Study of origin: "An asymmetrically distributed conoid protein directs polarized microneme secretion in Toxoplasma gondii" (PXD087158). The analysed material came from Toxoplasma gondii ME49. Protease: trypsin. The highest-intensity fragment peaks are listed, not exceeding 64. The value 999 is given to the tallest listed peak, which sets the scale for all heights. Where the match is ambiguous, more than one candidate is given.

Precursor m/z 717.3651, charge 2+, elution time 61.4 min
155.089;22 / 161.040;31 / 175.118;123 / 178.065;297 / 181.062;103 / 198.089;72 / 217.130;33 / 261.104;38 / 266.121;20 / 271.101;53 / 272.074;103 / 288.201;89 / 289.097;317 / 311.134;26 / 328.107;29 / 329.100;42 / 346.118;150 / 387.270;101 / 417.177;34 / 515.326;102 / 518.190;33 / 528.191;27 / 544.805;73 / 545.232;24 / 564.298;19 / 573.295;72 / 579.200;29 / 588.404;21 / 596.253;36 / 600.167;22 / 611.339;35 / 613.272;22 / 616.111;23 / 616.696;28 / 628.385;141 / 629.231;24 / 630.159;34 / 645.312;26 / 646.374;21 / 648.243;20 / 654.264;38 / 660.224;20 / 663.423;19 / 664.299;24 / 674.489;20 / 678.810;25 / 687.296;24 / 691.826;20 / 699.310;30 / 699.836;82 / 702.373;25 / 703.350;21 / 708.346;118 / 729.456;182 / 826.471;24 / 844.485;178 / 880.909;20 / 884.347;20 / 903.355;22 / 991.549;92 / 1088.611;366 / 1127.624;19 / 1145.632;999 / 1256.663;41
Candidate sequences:
1) C[Carbamidomethyl]QGPFDTLQVLR (confidence 0.99)
Elemental formula: C62H100N18O19S | Theoretical neutral mass: 1432.7133 Da | Intensity explained: 64% | Backbone bonds with an ion: 9 of 11 | Neutral mass: 1432.716 Da | Order taken from the database: C1-Q2, T7-L8
Ion assignments:
155.089;22 = ? / 161.040;31 = ? / 175.118;123 = y(1) / 178.065;297 = ? / 181.062;103 = ? / 198.089;72 = ? / 217.130;33 = ? / 261.104;38 = a(2) / 266.121;20 = ? / 271.101;53 = ? / 272.074;103 = b(2)-17 / 288.201;89 = y(2) / 289.097;317 = b(2) / 311.134;26 = ? / 328.107;29 = b(3)-18 / 329.100;42 = ? / 346.118;150 = b(3) / 387.270;101 = y(3) / 417.177;34 = int. GPFD / 515.326;102 = y(4) / 518.190;33 = ? / 528.191;27 = ? / 544.805;73 = y(9)^2 / 545.232;24 = ? / 564.298;19 = ? / 573.295;72 = ? / 579.200;29 = ? / 588.404;21 = ? / 596.253;36 = ? / 600.167;22 = ? / 611.339;35 = ? / 613.272;22 = ? / 616.111;23 = ? / 616.696;28 = ? / 628.385;141 = ? / 629.231;24 = ? / 630.159;34 = ? / 645.312;26 = ? / 646.374;21 = ? / 648.243;20 = ? / 654.264;38 = ? / 660.224;20 = ? / 663.423;19 = ? / 664.299;24 = ? / 674.489;20 = ? / 678.810;25 = ? / 687.296;24 = ? / 691.826;20 = ? / 699.310;30 = ? / 699.836;82 = ? / 702.373;25 = ? / 703.350;21 = ? / 708.346;118 = p-18^2 / 729.456;182 = y(6) / 826.471;24 = y(7)-18 / 844.485;178 = y(7) / 880.909;20 = ? / 884.347;20 = ? / 903.355;22 = ? / 991.549;92 = y(8) / 1088.611;366 = y(9) / 1127.624;19 = y(10)-18 / 1145.632;999 = y(10) / 1256.663;41 = y(11)-17